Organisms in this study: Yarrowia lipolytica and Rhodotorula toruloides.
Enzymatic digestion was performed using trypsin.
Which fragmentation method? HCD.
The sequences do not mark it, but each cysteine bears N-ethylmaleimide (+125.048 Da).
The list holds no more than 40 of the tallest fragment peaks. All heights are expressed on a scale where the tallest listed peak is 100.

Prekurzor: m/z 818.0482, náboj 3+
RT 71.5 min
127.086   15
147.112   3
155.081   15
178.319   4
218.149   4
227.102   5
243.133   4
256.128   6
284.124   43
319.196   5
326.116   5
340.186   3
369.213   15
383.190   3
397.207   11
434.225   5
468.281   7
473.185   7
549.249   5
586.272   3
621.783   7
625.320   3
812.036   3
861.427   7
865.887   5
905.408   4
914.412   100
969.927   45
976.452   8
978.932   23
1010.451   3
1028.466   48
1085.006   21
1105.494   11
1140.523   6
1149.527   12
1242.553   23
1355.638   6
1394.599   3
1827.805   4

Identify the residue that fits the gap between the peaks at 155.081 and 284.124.
Delta = 129.043; match: glutamate (E) (residue mass 129.043).

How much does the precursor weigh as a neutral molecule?
Evaluating 3 × (m/z − 1.00728) gives 2451.123 Da.

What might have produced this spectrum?
GPEIVEPCFIHEDAQIDDTAK (prob. 99%)

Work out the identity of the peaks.
127.086	a(2)
147.112	y(1)
155.081	b(2)
218.149	y(2)
227.102	int PE
243.133	int EI
256.128	a(3)
284.124	b(3)
319.196	y(3)
326.116	int PC
340.186	int PEI
369.213	a(4)
397.207	b(4)
434.225	y(4)
473.185	int PCF
549.249	y(5)
586.272	int PCFI
621.783	y(11)²⁺
625.320	b(6)
812.036	parent-H2O³⁺
861.427	y(8)
865.887	y(14)²⁺
905.408	y(15)-H2O²⁺
914.412	y(15)²⁺
969.927	y(16)-H2O²⁺
976.452	y(9)
978.932	y(16)²⁺
1028.466	y(17)²⁺
1085.006	y(18)²⁺
1105.494	y(10)
1140.523	y(19)-H2O²⁺
1149.527	y(19)²⁺
1242.553	y(11)
1355.638	y(12)
1827.805	y(15)

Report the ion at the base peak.
The peak at m/z 914.412 is y(15)²⁺: the last 15 residues (PCFIHEDAQIDDTAK), charge 2+.

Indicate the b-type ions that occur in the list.
b2, b3, b4 and b6.